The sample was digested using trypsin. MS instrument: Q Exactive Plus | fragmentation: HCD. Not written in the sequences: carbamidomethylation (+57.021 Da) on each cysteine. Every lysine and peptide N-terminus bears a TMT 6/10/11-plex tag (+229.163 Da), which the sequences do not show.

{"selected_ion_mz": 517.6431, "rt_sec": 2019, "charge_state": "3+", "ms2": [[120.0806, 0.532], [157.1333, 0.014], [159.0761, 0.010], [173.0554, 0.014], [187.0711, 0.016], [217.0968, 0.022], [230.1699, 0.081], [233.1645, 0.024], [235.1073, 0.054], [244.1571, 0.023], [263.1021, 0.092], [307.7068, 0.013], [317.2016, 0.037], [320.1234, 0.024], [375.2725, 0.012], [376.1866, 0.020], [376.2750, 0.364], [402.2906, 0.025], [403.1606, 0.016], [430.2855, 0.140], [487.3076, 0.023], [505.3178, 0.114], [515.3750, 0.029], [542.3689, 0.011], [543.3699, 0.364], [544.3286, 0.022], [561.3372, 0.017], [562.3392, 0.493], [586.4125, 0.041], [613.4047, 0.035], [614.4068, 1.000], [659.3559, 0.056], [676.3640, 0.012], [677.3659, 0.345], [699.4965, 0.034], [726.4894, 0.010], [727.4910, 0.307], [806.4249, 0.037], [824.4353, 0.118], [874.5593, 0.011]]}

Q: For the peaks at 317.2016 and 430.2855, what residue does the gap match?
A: The step is 113.0839; leucine or isoleucine (L/I) has residue mass 113.0841 and matches it.

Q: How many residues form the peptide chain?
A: Residue count: 10.

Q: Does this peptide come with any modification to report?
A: No reportable modification.

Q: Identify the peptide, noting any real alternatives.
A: SLLAIFDGEK
Estimated probability: 99%

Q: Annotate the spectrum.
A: 120.0806 (Imm-F), 159.0761 (int. GE-CO), 173.0554 (int. DG), 187.0711 (int. GE), 230.1699 (tag ion), 235.1073 (int. FD-CO), 244.1571 (y2-H2O++), 263.1021 (int. FD), 317.2016 (b1), 320.1234 (int. FDG), 376.1866 (int. IFD), 376.2750 (y1), 402.2906 (a2), 430.2855 (b2), 487.3076 (y2-H2O), 505.3178 (y2), 515.3750 (a3), 543.3699 (b3), 544.3286 (y3-H2O), 562.3392 (y3), 586.4125 (a4), 614.4068 (b4), 659.3559 (y4-H2O), 677.3659 (y4), 699.4965 (a5), 727.4910 (b5), 806.4249 (y5-H2O), 824.4353 (y5), 874.5593 (b6)

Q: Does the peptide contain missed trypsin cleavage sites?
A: Missed cleavages: none.

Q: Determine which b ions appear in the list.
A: b1, b2, b3, b4, b5 and b6.

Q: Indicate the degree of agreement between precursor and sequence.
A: The error is -3.0 ppm relative to the theoretical m/z of 517.6447.

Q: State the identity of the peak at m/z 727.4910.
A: That peak, m/z 727.4910, is b5: the first 5 residues (SLLAI), charge 1+.